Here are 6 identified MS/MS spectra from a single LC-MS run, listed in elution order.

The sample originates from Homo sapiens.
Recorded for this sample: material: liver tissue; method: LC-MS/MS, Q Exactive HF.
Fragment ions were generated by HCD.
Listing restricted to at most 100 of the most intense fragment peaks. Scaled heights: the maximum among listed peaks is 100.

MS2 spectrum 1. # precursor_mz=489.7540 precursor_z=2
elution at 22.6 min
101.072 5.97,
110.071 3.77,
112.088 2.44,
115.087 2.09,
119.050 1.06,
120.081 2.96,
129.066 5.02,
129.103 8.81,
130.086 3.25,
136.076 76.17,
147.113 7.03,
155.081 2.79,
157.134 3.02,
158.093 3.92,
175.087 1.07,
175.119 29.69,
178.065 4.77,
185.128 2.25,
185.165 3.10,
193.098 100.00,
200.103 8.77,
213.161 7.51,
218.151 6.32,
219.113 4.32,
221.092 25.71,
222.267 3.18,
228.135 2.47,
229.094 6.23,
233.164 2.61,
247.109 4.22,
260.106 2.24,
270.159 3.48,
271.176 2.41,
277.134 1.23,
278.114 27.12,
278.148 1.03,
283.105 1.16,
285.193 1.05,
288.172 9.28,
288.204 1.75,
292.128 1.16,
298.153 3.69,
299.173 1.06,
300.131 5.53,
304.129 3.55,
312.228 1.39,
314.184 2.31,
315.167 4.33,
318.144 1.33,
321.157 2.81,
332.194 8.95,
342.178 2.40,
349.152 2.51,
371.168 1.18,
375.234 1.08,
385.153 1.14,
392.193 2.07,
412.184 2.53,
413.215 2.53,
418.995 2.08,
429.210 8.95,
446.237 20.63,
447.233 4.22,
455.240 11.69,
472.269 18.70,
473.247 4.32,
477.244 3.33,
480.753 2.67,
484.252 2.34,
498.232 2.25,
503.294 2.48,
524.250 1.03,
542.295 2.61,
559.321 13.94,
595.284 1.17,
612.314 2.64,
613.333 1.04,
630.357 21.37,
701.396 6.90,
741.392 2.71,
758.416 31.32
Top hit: GYGAAINNAK
Conf.: firm, 99%
Molecular formula: C42H67N13O14; Source protein: All-trans-retinol dehydrogenase [NAD(+)] ADH4 (ADH4, P08319); Observed mass: 977.493 Da; Stretches of unproven order: G1-Y2
Interpreted peaks: 147.113 is y1, 218.151 is y2, 332.194 is y3, 446.237 is y4, 559.321 is y5, 630.357 is y6, 701.396 is y7, 758.416 is y8, 221.092 is b2, 278.114 is b3, 349.152 is b4, 129.103 is y1-18, 130.086 is y1-17, 314.184 is y3-18, 315.167 is y3-17, 429.210 is y4-17, 542.295 is y5-17, 613.333 is y6-17, 741.392 is y8-17, 260.106 is b3-18, 193.098 is a2, 321.157 is a4, 480.753 is precursor-18^2+, 101.072 is GA-28 internal, 129.066 is GA internal, 157.134 is AI-28 internal, 185.128 is AI internal, 200.103 is GAA internal, 228.135 is IN internal, 229.094 is NN internal, 292.128 is YGA internal, 299.173 is AIN internal, 300.131 is NNA internal, 342.178 is INN internal, 413.215 is AINN internal, 136.076 is immonium Y

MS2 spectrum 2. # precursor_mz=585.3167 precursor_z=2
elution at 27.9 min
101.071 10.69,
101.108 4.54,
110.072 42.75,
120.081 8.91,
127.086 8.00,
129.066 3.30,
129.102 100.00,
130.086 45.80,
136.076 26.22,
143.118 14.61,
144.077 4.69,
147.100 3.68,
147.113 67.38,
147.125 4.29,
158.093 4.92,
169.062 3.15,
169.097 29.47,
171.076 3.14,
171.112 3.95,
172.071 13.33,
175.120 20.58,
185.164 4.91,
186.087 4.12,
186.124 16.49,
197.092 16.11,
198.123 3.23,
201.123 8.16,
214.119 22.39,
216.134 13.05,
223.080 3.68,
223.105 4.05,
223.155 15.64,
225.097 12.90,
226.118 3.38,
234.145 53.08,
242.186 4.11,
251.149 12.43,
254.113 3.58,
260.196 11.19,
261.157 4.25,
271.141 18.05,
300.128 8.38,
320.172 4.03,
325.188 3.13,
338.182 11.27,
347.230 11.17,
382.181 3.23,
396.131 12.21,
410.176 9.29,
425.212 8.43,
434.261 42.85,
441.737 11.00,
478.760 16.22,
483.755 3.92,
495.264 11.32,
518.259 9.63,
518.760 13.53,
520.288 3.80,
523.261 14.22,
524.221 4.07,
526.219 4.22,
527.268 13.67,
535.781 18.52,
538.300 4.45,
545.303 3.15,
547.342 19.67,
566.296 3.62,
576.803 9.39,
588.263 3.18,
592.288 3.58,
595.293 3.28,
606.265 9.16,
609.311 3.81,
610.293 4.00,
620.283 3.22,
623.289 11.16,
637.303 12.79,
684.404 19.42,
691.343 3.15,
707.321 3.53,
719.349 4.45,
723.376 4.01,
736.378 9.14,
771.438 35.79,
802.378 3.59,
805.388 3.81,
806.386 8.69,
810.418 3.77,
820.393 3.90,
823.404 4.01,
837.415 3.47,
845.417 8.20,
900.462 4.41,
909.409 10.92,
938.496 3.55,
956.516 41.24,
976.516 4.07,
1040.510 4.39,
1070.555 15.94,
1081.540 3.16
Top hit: VNGQSHISLSK
Conf.: firm, 99%
Molecular formula: C49H84N16O17; Observed mass: 1168.619 Da; Stretches of unproven order: none
Interpreted peaks: 147.113 is y1, 234.145 is y2, 347.230 is y3, 434.261 is y4, 547.342 is y5, 684.404 is y6, 771.438 is y7, 956.516 is y9, 478.760 is y9^2+, 1070.555 is y10, 535.781 is y10^2+, 214.119 is b2, 271.141 is b3, 623.289 is b6, 736.378 is b7, 823.404 is b8, 129.102 is y1-18, 130.086 is y1-17, 216.134 is y2-18, 441.737 is y8-17^2+, 938.496 is y9-18, 527.268 is y10-17^2+, 197.092 is b2-17, 254.113 is b3-17, 606.265 is b6-17, 719.349 is b7-17, 805.388 is b8-18, 806.386 is b8-17, 186.124 is a2, 595.293 is a6, 576.803 is precursor-17^2+, 144.077 is NG-28 internal, 158.093 is GQ-28 internal, 172.071 is NG internal, 186.087 is GQ internal, 201.123 is IS internal, 223.155 is HI-28 internal, 225.097 is SH internal, 251.149 is HI internal, 300.128 is NGQ internal, 320.172 is SHI-18 internal, 338.182 is SHI internal, 410.176 is GQSH internal, 425.212 is SHIS internal, 101.071 is immonium Q, 101.108 is immonium K, 110.072 is immonium H

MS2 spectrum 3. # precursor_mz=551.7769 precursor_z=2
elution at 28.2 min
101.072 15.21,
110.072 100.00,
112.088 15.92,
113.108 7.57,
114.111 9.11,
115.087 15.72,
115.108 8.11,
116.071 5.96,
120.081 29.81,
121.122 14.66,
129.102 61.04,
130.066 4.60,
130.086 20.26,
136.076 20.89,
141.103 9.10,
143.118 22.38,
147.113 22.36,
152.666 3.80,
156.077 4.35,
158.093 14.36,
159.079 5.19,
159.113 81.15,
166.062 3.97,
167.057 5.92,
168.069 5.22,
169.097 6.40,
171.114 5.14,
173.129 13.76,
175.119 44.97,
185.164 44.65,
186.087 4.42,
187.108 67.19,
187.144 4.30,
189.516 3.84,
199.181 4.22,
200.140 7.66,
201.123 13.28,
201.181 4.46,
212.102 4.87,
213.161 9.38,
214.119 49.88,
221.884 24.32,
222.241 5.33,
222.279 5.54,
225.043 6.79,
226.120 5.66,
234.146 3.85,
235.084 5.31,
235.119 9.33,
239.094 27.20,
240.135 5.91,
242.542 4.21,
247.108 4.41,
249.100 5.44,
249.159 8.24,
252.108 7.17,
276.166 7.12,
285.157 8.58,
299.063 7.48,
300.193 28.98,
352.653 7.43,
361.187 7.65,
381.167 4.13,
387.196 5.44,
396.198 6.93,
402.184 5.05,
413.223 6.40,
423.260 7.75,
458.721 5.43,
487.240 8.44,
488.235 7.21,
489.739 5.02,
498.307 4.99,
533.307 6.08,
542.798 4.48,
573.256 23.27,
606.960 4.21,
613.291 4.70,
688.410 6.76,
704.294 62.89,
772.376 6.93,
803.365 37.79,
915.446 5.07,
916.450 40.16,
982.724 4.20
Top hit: SVLVMC(cam)HTR
Conf.: firm, 99%
Molecular formula: C45H79N15O13S2; Source protein: Spliceosome RNA helicase DDX39B (DDX39B, Q13838); Observed mass: 1101.539 Da; Stretches of unproven order: S1-V2
Interpreted peaks: 175.119 is y1, 276.166 is y2, 413.223 is y3, 573.256 is y4, 704.294 is y5, 352.653 is y5^2+, 803.365 is y6, 402.184 is y6^2+, 916.450 is y7, 458.721 is y7^2+, 187.108 is b2, 300.193 is b3, 158.093 is y1-17, 396.198 is y3-17, 169.097 is b2-18, 159.113 is a2, 185.164 is VL-28 internal, 213.161 is VL internal, 110.072 is immonium H, 112.088 is immonium R-17

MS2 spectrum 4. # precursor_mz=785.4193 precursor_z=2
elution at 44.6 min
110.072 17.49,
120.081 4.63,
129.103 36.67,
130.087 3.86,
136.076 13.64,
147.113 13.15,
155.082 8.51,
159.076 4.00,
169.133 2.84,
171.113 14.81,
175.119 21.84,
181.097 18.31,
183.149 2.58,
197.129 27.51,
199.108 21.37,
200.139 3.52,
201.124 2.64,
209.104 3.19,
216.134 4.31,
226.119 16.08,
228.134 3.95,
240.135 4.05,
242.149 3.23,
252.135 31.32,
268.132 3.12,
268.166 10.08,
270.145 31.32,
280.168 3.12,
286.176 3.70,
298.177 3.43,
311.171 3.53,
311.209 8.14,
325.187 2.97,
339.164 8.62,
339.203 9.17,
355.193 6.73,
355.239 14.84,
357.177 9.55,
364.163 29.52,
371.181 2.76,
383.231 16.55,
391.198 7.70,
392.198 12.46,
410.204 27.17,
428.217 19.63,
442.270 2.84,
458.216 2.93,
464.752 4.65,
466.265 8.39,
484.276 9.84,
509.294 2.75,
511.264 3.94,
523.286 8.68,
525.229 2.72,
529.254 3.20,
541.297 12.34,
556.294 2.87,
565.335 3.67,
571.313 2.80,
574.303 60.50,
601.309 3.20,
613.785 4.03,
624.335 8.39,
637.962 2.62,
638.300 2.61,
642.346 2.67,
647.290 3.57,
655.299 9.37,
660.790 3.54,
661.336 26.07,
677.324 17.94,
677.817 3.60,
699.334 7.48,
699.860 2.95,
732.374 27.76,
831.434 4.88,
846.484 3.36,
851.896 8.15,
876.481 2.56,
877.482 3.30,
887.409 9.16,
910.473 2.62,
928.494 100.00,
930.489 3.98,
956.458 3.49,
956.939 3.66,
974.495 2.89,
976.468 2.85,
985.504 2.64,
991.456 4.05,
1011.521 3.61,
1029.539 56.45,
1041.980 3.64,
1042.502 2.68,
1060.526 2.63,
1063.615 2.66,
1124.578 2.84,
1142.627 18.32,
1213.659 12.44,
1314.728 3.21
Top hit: ASPTAITPVASPIC(cam)GK
Conf.: firm, 99%
Molecular formula: C68H116N18O22S; Source protein: Supervillin (SVIL, O95425); Observed mass: 1568.824 Da; Stretches of unproven order: A1-S2, P12-I13, C14-G15
Interpreted peaks: 147.113 is y1, 364.163 is y3, 574.303 is y5, 661.336 is y6, 732.374 is y7, 831.434 is y8, 928.494 is y9, 464.752 is y9^2+, 1029.539 is y10, 1142.627 is y11, 1213.659 is y12, 1314.728 is y13, 159.076 is b2, 357.177 is b4, 428.217 is b5, 541.297 is b6, 642.346 is b7, 129.103 is y1-18, 130.087 is y1-17, 910.473 is y9-18, 1011.521 is y10-18, 339.164 is b4-18, 410.204 is b5-18, 523.286 is b6-18, 624.335 is b7-18, 228.134 is a3, 169.133 is PV-28 internal, 171.113 is VA internal, 181.097 is PT-18 internal, 197.129 is PV internal, 199.108 is PT internal, 252.135 is PTA-18 internal, 268.166 is PVA internal, 270.145 is PTA internal, 280.168 is TPV-18 internal, 286.176 is TAI internal, 298.177 is TPV internal, 383.231 is PTAI internal, 484.276 is PTAIT internal, 565.335 is PVASPI internal

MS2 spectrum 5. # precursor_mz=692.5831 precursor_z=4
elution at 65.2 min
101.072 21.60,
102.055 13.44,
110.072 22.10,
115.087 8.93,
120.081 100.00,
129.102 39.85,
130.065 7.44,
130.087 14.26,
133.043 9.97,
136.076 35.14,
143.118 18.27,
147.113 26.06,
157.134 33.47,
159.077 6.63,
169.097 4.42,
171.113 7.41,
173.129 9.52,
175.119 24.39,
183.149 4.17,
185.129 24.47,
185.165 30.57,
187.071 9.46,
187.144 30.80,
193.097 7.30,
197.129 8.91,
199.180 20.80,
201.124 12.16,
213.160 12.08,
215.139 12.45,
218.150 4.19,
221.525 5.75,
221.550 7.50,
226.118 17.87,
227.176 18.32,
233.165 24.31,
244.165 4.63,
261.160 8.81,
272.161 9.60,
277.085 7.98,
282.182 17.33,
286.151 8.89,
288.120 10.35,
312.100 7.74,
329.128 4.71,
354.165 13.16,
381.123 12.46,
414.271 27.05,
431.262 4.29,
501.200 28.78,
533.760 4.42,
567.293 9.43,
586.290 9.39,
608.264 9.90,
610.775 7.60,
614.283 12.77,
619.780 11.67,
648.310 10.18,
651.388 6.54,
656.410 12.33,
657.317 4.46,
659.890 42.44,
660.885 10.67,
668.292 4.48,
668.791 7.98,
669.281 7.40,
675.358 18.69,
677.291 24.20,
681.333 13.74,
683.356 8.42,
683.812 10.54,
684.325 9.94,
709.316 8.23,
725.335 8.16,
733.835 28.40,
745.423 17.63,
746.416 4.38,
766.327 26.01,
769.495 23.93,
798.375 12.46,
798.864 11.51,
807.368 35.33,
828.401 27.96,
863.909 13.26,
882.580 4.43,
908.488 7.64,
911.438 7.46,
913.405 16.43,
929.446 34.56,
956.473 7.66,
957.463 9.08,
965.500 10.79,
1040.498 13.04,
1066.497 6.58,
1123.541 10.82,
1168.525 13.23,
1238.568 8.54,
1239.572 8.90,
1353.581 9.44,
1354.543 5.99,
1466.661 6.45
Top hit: ALSPQGTAQGELFLDDGHTFNYQTR picked at isotope +1
Conf.: good, 90%
Molecular formula: C121H180N34O41; Source protein: Neutral alpha-glucosidase AB (GANAB, Q14697); Observed mass: 2766.303 Da (M+1 peak); Stretches of unproven order: A1-L2, P4-E11, Y22-T24
Interpreted peaks: 175.119 is y1, 567.293 is y4, 681.333 is y5, 828.401 is y6, 929.446 is y7, 1066.497 is y8, 533.760 is y8^2+, 1123.541 is y9, 1238.568 is y10, 619.780 is y10^2+, 1353.581 is y11, 677.291 is y11^2+, 1466.661 is y12, 733.835 is y12^2+, 807.368 is y13^2+, 863.909 is y14^2+, 185.129 is b2, 272.161 is b3, 1040.498 is b11, 911.438 is y7-18, 610.775 is y10-18^2+, 668.292 is y11-18^2+, 668.791 is y11-17^2+, 725.335 is y12-17^2+, 798.375 is y13-18^2+, 798.864 is y13-17^2+, 1239.572 is y22-17^2+, 157.134 is a2, 244.165 is a3, 101.072 is immonium Q, 102.055 is immonium E, 110.072 is immonium H, 120.081 is immonium F, 136.076 is immonium Y

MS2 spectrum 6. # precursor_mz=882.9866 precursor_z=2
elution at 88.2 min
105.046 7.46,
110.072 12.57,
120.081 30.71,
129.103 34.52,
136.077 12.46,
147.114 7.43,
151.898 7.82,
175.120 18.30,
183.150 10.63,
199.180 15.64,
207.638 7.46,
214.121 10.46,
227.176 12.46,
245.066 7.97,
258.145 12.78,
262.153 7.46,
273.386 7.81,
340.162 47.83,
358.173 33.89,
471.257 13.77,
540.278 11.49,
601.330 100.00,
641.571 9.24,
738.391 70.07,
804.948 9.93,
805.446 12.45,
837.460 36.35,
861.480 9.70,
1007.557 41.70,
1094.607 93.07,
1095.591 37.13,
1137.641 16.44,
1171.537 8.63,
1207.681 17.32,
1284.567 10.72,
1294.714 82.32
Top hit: (carb)-LGSGLSLSGLVHPELSR
Conf.: firm, 99%
Molecular formula: C76H129N23O25; Source protein: Very long-chain specific acyl-CoA dehydrogenase, mitochondrial (ACADVL, P49748); Observed mass: 1763.959 Da; Stretches of unproven order: S3-G4, G9-L10, P13-L15
Interpreted peaks: 175.120 is y1, 262.153 is y2, 601.330 is y5, 738.391 is y6, 837.460 is y7, 1007.557 is y9, 1094.607 is y10, 1207.681 is y11, 1294.714 is y12, 804.948 is y16^2+, 214.121 is b2, 358.173 is b4, 471.257 is b5, 340.162 is b4-18, 540.278 is b6-18, 129.103 is a1, 258.145 is SGL internal, 110.072 is immonium H, 805.446 is y16^2+ iso1